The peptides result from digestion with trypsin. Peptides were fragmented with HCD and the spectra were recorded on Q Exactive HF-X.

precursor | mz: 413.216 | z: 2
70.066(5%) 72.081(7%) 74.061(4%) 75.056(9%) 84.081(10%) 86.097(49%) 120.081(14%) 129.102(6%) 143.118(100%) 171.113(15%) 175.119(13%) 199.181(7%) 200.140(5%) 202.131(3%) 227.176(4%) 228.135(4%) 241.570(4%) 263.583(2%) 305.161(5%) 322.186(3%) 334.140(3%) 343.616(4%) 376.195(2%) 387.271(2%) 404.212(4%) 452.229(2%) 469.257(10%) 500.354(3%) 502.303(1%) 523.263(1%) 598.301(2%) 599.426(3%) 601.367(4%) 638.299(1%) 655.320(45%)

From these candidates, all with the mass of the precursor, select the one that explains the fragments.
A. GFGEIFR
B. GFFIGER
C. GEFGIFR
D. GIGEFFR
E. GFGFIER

D; GIGEFFR. How many b and y ions match? 2 for A, 1 for B, 3 for C, 7 for D and 1 for E.

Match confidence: confident
Identified fragments:
a2+	143.118
Imm-L/I	86.097
y5+	655.320
b2+	171.113
Imm-F	120.081
y1+	175.119
y3+	469.257
a3+	200.140
y2-NH3+	305.161
prec-H2O++	404.212
b3+	228.135
int(GEF)	334.140
y2+	322.186
y3-NH3+	452.229
y4+	598.301
y6-NH3++	376.195
y5-NH3+	638.299